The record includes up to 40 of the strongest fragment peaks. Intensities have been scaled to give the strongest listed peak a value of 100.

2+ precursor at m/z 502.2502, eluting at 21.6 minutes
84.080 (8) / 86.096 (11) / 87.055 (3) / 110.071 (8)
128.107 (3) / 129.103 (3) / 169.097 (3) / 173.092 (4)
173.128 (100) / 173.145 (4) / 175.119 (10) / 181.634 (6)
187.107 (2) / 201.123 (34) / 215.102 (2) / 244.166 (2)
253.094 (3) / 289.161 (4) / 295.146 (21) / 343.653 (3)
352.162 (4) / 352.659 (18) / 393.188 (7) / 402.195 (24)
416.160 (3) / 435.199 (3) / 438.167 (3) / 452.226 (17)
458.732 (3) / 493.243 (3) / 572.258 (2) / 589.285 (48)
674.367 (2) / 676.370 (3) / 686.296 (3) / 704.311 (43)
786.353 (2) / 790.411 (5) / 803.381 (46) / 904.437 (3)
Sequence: SIVDHYNR, 99%
Mods: none
Calculated mass: 1002.4883 Da
Mass error: -2.4 ppm
Cleavages seen: 7 of 7
Peptide ends: one end was not made by the enzyme
Ion assignments:
ion	m/z
y1 +R	175.119
y2 +N	289.161
y3 +Y	452.226
y4 +H	589.285
y4²⁺	295.146
y5 +D	704.311
y5²⁺	352.659
y6 +V	803.381
y6²⁺	402.195
y7²⁺ +I	458.732
b2 +SI	201.123
y3-NH3	435.199
y4-NH3	572.258
y5-H2O	686.296
y5-H2O²⁺	343.653
y6-NH3	786.353
y6-H2O²⁺	393.188
a2	173.128
precursor-H2O²⁺	493.243
internal VD-CO	187.107
internal VD	215.102
internal DH	253.094
internal VDH	352.162
Imm-L/I	86.096
Imm-N	87.055
Imm-H	110.071

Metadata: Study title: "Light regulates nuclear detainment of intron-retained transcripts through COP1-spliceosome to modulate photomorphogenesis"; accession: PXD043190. Species of origin: Arabidopsis thaliana. Recorded for this sample: genotype: DCS2 overexpression (YFP tag); treatment: immunoprecipitation bait DCS2 (YFP tag). The peptides result from digestion with trypsin. Acquired on Orbitrap Fusion with HCD.